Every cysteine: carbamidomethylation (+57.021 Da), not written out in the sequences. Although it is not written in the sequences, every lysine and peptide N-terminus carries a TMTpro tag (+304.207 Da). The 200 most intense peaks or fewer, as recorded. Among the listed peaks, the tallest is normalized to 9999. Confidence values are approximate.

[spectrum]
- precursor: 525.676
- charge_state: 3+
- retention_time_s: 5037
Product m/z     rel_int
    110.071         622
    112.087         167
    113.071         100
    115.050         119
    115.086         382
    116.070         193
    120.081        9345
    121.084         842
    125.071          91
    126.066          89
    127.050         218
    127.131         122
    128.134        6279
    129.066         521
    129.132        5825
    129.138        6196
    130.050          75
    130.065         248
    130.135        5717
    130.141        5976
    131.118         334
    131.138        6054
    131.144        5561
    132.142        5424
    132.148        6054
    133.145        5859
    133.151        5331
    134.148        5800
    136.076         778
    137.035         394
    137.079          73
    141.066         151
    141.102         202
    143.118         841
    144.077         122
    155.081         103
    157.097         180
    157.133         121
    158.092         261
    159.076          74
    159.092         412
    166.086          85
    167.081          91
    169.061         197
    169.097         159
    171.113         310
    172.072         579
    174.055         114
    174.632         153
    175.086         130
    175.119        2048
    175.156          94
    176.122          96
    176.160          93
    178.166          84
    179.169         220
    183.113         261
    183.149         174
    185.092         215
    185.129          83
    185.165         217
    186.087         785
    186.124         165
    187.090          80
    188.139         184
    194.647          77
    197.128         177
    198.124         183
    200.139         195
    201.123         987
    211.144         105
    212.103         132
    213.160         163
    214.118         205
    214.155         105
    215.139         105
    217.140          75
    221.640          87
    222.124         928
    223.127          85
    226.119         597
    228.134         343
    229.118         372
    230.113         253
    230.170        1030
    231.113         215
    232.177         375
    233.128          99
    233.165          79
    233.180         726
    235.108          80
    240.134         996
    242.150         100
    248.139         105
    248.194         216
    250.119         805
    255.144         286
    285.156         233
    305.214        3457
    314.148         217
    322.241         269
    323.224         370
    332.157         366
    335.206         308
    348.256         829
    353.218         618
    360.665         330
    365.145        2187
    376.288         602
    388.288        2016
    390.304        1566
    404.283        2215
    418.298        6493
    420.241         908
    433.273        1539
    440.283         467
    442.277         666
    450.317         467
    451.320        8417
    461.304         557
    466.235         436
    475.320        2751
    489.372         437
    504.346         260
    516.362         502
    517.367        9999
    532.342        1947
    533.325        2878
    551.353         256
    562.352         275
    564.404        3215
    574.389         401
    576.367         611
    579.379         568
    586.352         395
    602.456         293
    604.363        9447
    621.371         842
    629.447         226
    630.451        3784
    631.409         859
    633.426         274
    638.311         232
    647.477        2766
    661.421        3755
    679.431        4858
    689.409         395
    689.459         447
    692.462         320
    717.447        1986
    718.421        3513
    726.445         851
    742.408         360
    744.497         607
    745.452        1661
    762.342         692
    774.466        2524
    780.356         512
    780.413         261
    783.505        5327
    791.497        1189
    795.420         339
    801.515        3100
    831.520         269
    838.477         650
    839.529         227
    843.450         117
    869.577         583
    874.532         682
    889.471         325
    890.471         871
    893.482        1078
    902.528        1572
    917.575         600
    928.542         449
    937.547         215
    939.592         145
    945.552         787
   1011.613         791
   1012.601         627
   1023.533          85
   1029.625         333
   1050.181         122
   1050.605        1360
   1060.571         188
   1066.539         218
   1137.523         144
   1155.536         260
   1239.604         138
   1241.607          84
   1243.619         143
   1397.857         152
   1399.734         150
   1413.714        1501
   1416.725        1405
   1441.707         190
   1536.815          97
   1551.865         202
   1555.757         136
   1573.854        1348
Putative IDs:
1) IVLNGID[Dehydrated]LK, likely, 80%
Precursor neutral mass: 1574.006 Da
Peak labels:
451.320 y(1)
564.404 y(2)
661.421 y(3)
831.520 y(5)
418.298 b(1)
517.367 b(2)
630.451 b(3)
744.497 b(4)
801.515 b(5)
1011.613 b(7)
928.542 y(6)-NH3
783.505 b(5)-H2O
390.304 a(1)
489.372 a(2)
602.456 a(3)
285.156 internal-LNG
305.214 cleaved tag
127.131 reporter ion
128.134 reporter ion
129.132 reporter ion
129.138 reporter ion
130.135 reporter ion
130.141 reporter ion
131.138 reporter ion
131.144 reporter ion
132.142 reporter ion
132.148 reporter ion
133.145 reporter ion
133.151 reporter ion
134.148 reporter ion

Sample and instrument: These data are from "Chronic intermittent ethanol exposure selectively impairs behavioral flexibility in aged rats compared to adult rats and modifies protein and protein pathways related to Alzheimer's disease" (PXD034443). organism=Rattus norvegicus. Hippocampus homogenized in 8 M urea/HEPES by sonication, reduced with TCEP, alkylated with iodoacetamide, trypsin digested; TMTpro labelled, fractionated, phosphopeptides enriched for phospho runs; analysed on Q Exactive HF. Recorded for this sample: material: hippocampus; time: aged (70 weeks old at start); tmt mix: ethanol gavage and water gavage rats; fraction: 16. Digestion: trypsin. These spectra were measured on Q Exactive HF.